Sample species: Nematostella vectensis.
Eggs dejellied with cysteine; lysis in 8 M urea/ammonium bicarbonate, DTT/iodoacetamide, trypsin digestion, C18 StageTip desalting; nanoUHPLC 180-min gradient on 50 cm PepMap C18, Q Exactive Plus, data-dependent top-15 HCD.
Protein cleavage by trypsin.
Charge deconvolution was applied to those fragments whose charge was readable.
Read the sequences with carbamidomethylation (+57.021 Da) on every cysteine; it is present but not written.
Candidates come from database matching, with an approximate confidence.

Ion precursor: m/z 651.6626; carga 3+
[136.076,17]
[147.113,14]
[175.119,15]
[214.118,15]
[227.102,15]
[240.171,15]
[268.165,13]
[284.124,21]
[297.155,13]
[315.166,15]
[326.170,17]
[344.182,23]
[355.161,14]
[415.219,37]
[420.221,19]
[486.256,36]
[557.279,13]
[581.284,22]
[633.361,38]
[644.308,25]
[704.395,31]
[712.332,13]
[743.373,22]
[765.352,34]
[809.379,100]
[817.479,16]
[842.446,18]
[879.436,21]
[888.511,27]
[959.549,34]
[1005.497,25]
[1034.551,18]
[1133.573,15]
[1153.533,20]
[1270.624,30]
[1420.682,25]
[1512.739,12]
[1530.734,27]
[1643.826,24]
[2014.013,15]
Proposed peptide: VNTISPGIFNTPMFMAGR [strong]
PTMs: none | Chemical formula: C87H137N23O24S2 | Calculated monoisotopic mass: 1951.9648 Da | Precursor error: +0.6 ppm | Backbone bonds with an ion: 6 of 17 | Protein's organism: Nematostella vectensis | Residues whose order the peaks leave open: V1-N2, I4-T11, F14-G17
Fragment ions: 175.119 [y1], 214.118 [b2], 268.165 [internal PGI], 297.155 [b3-H2O], 315.166 [b3], 581.284 [y5], 712.332 [y6], 809.379 [y7], 1153.533 [y10-H2O], 1420.682 [y13-H2O]